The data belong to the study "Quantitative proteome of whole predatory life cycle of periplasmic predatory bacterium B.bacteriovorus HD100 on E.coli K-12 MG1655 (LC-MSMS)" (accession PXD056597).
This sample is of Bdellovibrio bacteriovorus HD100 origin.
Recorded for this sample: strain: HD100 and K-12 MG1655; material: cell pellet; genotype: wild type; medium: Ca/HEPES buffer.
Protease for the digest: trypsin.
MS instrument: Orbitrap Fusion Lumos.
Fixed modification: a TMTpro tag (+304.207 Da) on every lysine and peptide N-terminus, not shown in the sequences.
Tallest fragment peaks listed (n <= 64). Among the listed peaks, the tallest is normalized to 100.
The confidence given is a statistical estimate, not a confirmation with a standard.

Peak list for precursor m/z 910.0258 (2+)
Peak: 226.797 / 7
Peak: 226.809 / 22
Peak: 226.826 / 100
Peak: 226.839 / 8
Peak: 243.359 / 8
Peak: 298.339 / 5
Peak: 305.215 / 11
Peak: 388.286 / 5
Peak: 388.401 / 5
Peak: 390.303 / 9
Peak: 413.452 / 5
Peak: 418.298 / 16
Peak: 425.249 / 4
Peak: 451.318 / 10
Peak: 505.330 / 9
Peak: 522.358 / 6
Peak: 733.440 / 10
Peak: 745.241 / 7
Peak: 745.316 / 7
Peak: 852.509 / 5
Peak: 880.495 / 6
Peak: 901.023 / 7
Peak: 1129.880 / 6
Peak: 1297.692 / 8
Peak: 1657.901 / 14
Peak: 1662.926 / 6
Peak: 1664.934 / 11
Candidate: ISLDFSGTTAAK (prob. 0.99)
PTMs: only the fixed ones
Elemental formula: C69[13C]14H137N15[15N]4O25
Theoretical neutral mass: 1818.0384 Da
Error: -0.7 ppm
Bonds covered: 6 of 11
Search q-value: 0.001
From protein: N-methylhydantoinase B (hyuB, Q6MP11)
Position in protein: 221-232
Peaks accounted for:
tag ion: 305.215
a1: 390.303
b1: 418.298
y1: 451.318
b2: 505.330
y2: 522.358
b4: 733.440
y6: 852.509
p-H2O++: 901.023
b10: 1297.692